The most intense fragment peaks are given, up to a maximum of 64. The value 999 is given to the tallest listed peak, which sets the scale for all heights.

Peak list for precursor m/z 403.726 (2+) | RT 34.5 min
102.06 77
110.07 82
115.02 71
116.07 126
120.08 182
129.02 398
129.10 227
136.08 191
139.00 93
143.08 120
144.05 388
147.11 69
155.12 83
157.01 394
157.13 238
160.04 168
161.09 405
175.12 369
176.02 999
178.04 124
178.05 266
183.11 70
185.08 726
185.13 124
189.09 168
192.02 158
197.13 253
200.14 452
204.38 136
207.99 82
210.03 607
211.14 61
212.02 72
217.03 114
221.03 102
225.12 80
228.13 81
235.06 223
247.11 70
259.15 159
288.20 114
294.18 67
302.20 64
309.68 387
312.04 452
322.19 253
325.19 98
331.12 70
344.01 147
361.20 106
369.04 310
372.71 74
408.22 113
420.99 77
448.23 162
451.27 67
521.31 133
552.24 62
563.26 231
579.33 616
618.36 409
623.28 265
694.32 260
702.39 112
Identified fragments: {"y1 +K": 147.11, "y2 +F": 294.18, "y3 +N": 408.22, "y4 +L": 521.31, "y5 +P": 618.36, "y5^2+": 309.68, "b2 +TS": 189.09, "y1-18": 129.10, "a2": 161.09, "imm F": 120.08}
Potential peptides:
1. TSPLNFK (probable)
Modifications: none | Monoisotopic mass: 805.4334 Da | Protein's organism: Homo sapiens | Order not shown by the fragments: T1-S2

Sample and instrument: The sample was prepared from Homo sapiens. Experimental condition: strain: NB4; material: cells; extract: neutravidin pulldown of biotinylated proteins; method: BioID, label-free DDA, Q Exactive HF-X. The digestion used trypsin. Fragmentation type: HCD.